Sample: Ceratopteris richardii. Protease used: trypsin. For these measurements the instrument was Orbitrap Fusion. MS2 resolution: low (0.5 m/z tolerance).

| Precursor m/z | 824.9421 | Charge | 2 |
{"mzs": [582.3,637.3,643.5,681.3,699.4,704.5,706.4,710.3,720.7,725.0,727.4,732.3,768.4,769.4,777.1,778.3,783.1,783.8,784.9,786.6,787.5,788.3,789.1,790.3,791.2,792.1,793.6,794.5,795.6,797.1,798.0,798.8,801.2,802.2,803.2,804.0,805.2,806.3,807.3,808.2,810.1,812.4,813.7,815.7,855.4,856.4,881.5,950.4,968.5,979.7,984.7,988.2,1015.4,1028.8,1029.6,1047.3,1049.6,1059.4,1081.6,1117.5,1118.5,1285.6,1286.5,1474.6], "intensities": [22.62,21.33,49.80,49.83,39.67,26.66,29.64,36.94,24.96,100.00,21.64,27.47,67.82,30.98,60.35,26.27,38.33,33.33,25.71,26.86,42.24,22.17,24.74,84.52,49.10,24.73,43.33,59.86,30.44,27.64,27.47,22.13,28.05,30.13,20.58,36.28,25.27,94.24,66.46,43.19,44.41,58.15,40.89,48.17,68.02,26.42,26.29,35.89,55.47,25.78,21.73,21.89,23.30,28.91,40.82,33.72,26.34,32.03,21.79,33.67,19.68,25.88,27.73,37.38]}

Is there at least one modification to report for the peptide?
Yes, namely oxidation on M12 and oxidation on M13.

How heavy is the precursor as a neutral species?
1647.870 Da, calculated as (m/z − 1.00728) × 2.

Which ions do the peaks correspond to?
582.3 y4
681.3 y5
768.4 y6
855.4 y7
968.5 y8
1081.6 y9
732.3 y13^2+
794.5 b8
881.5 b9
1474.6 b14
1049.6 b11-18
815.7 precursor-18^2+
769.4 y6 M+1
795.6 b8 M+1
856.4 y7 M+1

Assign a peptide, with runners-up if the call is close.
#1 ANPTALLLSSVM[+15.9949]M[+15.9949]LR - confident, 99%

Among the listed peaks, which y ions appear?
y4, y5, y6, y7, y8, y9 and y13.

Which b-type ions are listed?
b8, b9 and b14.

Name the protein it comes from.
Isopropylmalate dehydrogenase-like domain-containing protein (KP509_02G017800, A0A8T2V788), residues 313 to 327; the same sequence is also encoded elsewhere (other genes: 1).